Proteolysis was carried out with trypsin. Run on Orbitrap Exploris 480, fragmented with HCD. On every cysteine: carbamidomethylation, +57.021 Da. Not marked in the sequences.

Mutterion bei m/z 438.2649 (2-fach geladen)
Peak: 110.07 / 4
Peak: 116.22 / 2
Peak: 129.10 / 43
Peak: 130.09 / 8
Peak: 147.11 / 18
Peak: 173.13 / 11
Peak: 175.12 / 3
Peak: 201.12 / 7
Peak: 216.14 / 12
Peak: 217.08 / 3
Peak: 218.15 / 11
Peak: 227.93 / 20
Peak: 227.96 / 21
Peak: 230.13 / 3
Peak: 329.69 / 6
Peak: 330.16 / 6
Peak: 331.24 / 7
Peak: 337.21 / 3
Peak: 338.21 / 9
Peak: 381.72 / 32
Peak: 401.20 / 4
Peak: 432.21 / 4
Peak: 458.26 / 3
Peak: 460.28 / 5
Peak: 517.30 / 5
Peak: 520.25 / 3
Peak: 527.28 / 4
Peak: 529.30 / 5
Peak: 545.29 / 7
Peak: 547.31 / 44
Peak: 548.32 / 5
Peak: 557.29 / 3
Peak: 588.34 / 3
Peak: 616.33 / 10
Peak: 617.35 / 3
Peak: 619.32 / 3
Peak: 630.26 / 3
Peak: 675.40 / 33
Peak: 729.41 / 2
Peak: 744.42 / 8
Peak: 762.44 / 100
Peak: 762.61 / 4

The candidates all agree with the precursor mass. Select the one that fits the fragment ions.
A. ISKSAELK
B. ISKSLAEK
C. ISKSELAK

C, which is ISKSELAK. Matched b and y ions: 10 for A, 9 for B and 13 for C.

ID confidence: 0.99
Fragment assignments:
147.11  y(1)+
218.15  y(2)+
331.24  y(3)+
460.28  y(4)+
547.31  y(5)+
675.40  y(6)+
338.21  y(6)++
762.44  y(7)+
381.72  y(7)++
201.12  b(2)+
545.29  b(5)+
329.69  b(6)++
729.41  b(7)+
129.10  y(1)-H2O+
130.09  y(1)-NH3+
529.30  y(5)-H2O+
744.42  y(7)-H2O+
527.28  b(5)-H2O+
173.13  a(2)+
517.30  a(5)+
216.14  int SK
217.08  int SE
330.16  int SEL
401.20  int SELA
432.21  int SKSE
458.26  int KSEL